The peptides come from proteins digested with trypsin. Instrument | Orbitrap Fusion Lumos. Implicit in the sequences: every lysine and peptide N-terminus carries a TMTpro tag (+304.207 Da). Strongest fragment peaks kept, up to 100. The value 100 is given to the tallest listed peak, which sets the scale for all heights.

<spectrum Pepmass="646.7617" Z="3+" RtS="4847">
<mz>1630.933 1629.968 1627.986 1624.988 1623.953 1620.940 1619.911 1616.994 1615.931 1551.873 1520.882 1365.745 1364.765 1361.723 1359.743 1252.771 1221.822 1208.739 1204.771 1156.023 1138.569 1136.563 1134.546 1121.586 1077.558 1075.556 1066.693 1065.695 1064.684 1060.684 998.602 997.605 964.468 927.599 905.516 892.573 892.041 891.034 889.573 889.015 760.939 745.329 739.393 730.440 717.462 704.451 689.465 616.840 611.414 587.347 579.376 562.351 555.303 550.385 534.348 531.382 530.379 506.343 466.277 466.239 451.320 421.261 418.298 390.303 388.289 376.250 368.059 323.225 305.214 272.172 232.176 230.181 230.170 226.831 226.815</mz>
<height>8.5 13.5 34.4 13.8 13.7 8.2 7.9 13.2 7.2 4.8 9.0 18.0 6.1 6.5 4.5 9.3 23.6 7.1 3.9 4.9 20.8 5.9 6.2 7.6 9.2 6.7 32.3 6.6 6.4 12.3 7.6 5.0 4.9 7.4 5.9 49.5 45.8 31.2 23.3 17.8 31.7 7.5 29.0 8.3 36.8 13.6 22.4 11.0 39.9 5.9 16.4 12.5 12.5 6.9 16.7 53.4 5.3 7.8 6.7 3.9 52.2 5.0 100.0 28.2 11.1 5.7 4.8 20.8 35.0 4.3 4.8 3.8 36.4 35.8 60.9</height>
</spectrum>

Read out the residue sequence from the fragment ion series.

The precursor ion (m/z 646.7617, charge 3+) has a neutral mass of 1937.263 Da.

Series: y; read from: C-terminus; start: water plus a proton (19.018):
y1 451.320: +432.302 = K(+304.21)
y2 579.376: +128.056 = Q
y(n) 1221.822: +642.446 = an unresolved gap
What remains between the final y ion and the whole peptide (MH+)? 716.45 = an unresolved gap

b fragments, read from the N-terminus, starting with one proton (1.007):
b1 418.298: +417.291 = L/I with the terminal +304.21
b2 531.382: +113.084 = L/I
b3 717.462: +186.080 = W
b5 927.599: +210.137 = possibly L/I + P (order not shown)
Interval from the last b ion to the full peptide (MH+ less H2O): 992.66 = an unresolved gap

Across the two ladders, b 927.599 to the complement of y 579.376: 432.30 = K(+304.21)

Putting the steps together: LLW(210.137 Da)KQK. This is not a full sequence. I and L are not distinguished.

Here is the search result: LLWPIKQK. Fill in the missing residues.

210.137 = PI (calculated 210.137)
The whole peptide comes to 1937.265 Da, against 1937.263 measured.

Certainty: 0.99
Fragment ions: {"y1": 451.320, "y2": 579.376, "y3^2": 506.343, "y5": 1221.822, "y5^2": 611.414, "y6^2": 704.451, "b1": 418.298, "b2": 531.382, "b3": 717.462, "b5": 927.599, "y2-NH3": 562.351, "a1": 390.303, "a3": 689.465, "cleaved tag": 305.214}